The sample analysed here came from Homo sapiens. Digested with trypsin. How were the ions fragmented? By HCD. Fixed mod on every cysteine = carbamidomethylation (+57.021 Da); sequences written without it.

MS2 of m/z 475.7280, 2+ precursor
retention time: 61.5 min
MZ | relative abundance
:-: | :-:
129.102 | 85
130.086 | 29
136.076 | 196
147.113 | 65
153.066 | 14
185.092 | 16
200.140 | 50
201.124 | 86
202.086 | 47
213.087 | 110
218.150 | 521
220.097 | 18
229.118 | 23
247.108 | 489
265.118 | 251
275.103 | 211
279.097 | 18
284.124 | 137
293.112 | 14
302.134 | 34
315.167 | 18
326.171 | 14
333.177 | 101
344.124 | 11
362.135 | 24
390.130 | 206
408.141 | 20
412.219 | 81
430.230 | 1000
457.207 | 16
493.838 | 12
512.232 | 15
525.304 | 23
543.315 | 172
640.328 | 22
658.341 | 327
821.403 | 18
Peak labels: 147.113 -> y1 | 218.150 -> y2 | 333.177 -> y3 | 430.230 -> y4 | 543.315 -> y5 | 658.341 -> y6 | 821.403 -> y7 | 293.112 -> b2 | 408.141 -> b3 | 129.102 -> y1-H2O | 130.086 -> y1-NH3 | 200.140 -> y2-H2O | 201.124 -> y2-NH3 | 315.167 -> y3-H2O | 412.219 -> y4-H2O | 525.304 -> y5-H2O | 640.328 -> y6-H2O | 275.103 -> b2-H2O | 390.130 -> b3-H2O | 265.118 -> a2 | 185.092 -> internal-PD-CO | 213.087 -> internal-PD | 229.118 -> internal-DL | 279.097 -> internal-YD | 284.124 -> internal-PDA | 326.171 -> internal-DLP | 136.076 -> Imm-Y
Best candidate: EYDLPDAK, probability 99%
Chemical formula: C42H63N9O16 | Theoretical neutral mass: 949.4393 Da | Bonds covered: 7 of 7